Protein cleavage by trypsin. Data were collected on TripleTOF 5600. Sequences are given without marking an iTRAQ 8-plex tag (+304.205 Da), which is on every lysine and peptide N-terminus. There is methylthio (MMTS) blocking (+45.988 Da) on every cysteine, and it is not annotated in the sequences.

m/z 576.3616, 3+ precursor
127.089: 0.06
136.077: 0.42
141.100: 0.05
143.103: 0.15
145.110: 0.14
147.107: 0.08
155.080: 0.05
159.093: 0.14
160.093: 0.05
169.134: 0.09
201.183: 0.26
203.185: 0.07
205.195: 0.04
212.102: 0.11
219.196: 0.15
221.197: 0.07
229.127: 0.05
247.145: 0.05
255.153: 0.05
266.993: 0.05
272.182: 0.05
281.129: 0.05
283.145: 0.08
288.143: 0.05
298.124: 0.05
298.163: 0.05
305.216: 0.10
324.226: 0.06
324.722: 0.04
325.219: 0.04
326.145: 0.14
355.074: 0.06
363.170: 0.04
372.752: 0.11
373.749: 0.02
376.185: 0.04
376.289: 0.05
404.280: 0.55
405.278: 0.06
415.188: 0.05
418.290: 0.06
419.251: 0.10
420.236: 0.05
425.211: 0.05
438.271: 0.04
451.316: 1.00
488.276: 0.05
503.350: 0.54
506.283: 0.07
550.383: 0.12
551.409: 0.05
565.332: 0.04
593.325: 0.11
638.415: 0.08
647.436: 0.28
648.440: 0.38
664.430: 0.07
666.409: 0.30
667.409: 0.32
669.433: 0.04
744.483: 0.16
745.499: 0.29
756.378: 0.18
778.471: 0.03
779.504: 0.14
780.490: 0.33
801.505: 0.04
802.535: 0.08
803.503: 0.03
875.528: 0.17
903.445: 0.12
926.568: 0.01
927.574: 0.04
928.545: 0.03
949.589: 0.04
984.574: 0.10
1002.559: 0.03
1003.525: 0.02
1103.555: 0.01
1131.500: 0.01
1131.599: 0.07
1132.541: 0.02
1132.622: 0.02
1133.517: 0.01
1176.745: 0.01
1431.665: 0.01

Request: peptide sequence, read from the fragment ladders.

The neutral mass of the precursor (m/z 576.3616, 3+) is 1726.063 Da.

The y series is read from the C-terminus and starts from water plus a proton (19.018):
y1 451.316: +432.298 = K(+304.21)
y2 550.383: +99.067 = V
y3 647.436: +97.053 = P
y4 744.483: +97.047 = P
y5 801.505: +57.022 = G
The whole peptide (MH+) lies 925.57 above the last y ion, matching a stretch that the mass alone does not identify

We read the b series from the N-terminus, starting from a proton (1.007):
b1 404.280: +403.273 = V with the terminal +304.21
b2 503.350: +99.070 = V
b3 666.409: +163.059 = Y
b4 779.504: +113.095 = L/I
b5 926.568: +147.064 = F

Assigned peptide VVYIFGPPVK, theoretical mass 1726.064 Da. The masses do not tell L from I, so that choice is not read from the ladders.

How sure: almost certain, 99%
Fragment ions:
- imm Y, 136.077
- internal GP, 155.080
- y_3++, 324.226
- y_4++, 372.752
- a_1, 376.289
- b_1, 404.280
- y_1, 451.316
- b_2, 503.350
- y_2, 550.383
- a_3, 638.415
- y_3, 647.436
- b_3, 666.409
- y_4, 744.483
- b_4, 779.504
- y_5, 801.505
- b_5, 926.568